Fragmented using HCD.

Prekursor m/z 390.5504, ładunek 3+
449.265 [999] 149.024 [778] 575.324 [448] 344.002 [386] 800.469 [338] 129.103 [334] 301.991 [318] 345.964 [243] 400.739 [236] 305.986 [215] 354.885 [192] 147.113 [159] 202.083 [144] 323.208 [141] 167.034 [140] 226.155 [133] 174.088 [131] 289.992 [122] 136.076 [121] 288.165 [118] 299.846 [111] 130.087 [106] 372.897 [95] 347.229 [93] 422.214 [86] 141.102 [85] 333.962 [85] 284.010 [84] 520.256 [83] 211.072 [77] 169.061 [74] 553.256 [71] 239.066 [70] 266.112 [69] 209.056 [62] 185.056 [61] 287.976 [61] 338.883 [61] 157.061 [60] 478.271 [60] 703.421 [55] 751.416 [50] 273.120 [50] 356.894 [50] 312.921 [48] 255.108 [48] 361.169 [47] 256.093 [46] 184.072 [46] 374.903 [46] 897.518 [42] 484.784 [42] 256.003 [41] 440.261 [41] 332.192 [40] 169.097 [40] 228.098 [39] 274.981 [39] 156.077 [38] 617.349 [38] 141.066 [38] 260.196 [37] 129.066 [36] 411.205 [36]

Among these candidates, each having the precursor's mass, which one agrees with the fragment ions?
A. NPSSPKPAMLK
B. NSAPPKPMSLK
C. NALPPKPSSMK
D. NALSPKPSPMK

It's B: NSAPPKPMSLK.

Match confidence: 99%
Annotated peaks:
y1-18 129.103
y1-17 130.087
y1 147.113
a2 174.088
b2-18 184.072
b2-17 185.056
b2 202.083
b3-18 255.108
b3-17 256.093
y2 260.196
b3 273.120
y5^2 288.165
y8^3 299.846
internal PPK 323.208
y3 347.229
y7^2 400.739
y8-18^2 440.261
y8^2 449.265
y4 478.271
y9^2 484.784
y5 575.324
y6 703.421
y7 800.469
y8 897.518